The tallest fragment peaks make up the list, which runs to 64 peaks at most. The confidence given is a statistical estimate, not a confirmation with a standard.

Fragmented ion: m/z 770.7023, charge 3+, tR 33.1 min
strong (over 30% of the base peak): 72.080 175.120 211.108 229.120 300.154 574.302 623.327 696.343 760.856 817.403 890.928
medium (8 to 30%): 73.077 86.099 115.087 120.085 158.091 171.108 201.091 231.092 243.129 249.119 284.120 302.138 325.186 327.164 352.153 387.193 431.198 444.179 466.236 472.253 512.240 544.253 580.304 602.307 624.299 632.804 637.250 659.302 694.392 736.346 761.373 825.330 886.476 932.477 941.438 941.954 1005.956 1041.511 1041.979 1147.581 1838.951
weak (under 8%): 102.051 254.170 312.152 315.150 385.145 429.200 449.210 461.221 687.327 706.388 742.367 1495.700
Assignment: (ac)-SVAETFIEEDGFGFVPRPDR
Assignment confidence: secure
Modifications: acetylation on the N-terminus | Monoisotopic mass: 2309.0964 Da | Bonds covered: 12 of 19 | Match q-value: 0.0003 | From protein: Galactose mutarotase (LOC726225, A0A7M7MR20) | Protein positions: 2-21 | Order not shown by the fragments: S1-V2, E9-D10, G11-F12, F14-R17, P18-D19
Ion assignments: y_1 175.120, y_3 387.193, y_7 886.476, y_8++ 472.253, y_10 1147.581, y_10++ 574.302, y_12++ 696.343, y_13++ 760.856, y_14++ 817.403, y_15++ 890.928, y_16++ 941.438, y_17++ 1005.956, y_18++ 1041.511, b_2 229.120, b_3 300.154, b_4 429.200, y_1-NH3 158.091, y_5-NH3 623.327, y_12-H2O++ 687.327, y_16-H2O++ 932.477, b_2-H2O 211.108, b_5-H2O 512.240, b_6-H2O 659.302, a_1 102.051, ET internal 231.092, IE internal 243.129, TF internal 249.119, AET-H2O internal 284.120, AET internal 302.138, PRPD internal 466.236, immonium V 72.080, immonium L/I 86.099, y_16++ 13C 941.954

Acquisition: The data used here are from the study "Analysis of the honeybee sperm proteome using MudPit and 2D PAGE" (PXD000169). In terms of species, the sample is from Apis mellifera. Sample details: material: sperm; time: adult male, 2-3 weeks after emergence; method: MudPIT, strong cation exchange then C18, Agilent QTOF. Cleaved with trypsin.